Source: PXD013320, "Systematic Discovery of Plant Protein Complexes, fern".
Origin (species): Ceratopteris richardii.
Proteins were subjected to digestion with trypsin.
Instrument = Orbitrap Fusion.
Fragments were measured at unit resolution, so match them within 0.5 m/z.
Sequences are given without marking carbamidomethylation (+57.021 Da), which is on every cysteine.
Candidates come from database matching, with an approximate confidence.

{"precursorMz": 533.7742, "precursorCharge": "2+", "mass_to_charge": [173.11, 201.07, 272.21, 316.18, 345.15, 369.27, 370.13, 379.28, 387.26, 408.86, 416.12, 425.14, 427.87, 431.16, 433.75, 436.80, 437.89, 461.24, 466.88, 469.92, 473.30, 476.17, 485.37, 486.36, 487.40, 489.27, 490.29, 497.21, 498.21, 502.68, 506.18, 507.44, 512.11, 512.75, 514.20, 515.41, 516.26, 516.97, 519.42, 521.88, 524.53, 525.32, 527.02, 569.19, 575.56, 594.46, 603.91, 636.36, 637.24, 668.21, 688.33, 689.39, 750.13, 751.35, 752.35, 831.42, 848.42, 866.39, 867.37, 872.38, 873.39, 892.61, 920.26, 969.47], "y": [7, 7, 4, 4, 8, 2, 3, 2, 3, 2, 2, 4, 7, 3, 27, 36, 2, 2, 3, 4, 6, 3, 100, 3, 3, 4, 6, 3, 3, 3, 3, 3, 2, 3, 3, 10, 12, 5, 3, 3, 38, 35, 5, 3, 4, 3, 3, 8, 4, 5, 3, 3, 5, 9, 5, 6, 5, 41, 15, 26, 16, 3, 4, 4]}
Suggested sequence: SLDDYKPTK [0.99]
Modified residues: none
Molecular formula: C47H75N11O17
Explained intensity: 33%
Protein's organism: Ceratopteris richardii
Neutral mass: 1065.534 Da
Stretches of unproven order: S1-L2, P7-K9
Ions assigned:
345.15 y(3)+ +PTK
473.30 y(4)+ +K
636.36 y(5)+ +Y
751.35 y(6)+ +D
866.39 y(7)+ +D
433.75 y(7)++
201.07 b(2)+ +SL
316.18 b(3)+ +D
431.16 b(4)+ +D
848.42 y(7)-H2O+
173.11 a(2)+
524.53 parent-H2O++
637.24 y(5)+ iso1
752.35 y(6)+ iso1
867.37 y(7)+ iso1